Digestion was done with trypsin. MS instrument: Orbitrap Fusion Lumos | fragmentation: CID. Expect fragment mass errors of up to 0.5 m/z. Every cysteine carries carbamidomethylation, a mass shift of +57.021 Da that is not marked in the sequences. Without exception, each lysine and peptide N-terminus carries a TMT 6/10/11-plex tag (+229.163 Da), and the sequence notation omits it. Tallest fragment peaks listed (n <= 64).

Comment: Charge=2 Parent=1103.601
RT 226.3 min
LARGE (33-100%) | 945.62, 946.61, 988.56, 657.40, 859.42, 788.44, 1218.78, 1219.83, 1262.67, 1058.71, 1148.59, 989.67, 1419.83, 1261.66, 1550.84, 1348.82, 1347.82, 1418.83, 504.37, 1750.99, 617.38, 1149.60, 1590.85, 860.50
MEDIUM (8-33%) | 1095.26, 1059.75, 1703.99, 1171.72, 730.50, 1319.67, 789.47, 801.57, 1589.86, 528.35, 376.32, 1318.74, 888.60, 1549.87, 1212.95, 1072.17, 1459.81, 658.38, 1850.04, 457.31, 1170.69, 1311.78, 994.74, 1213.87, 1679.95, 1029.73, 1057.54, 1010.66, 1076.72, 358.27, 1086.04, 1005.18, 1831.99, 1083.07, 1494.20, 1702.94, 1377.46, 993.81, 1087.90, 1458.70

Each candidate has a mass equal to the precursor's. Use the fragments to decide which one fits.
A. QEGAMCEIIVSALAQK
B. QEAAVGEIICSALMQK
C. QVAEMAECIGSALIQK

C

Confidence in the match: 0.99
Identified fragments: [(376.32, "y1"), (504.37, "y2"), (617.38, "y3"), (730.50, "y4"), (801.57, "y5"), (888.60, "y6"), (945.62, "y7"), (1058.71, "y8"), (1218.78, "y9"), (1347.82, "y10"), (1418.83, "y11"), (1549.87, "y12"), (358.27, "b1"), (457.31, "b2"), (528.35, "b3"), (657.40, "b4"), (788.44, "b5"), (859.42, "b6"), (988.56, "b7"), (1148.59, "b8"), (1261.66, "b9"), (1318.74, "b10"), (1589.86, "b13"), (1702.94, "b14"), (1831.99, "y15-NH3"), (1458.70, "b12-H2O"), (1459.81, "b12-NH3"), (658.38, "b4 13C"), (789.47, "b5 13C"), (860.50, "b6 13C"), (946.61, "y7 13C"), (989.67, "b7 13C"), (1059.75, "y8 13C"), (1149.60, "b8 13C"), (1348.82, "y10 13C"), (1419.83, "y11 13C")]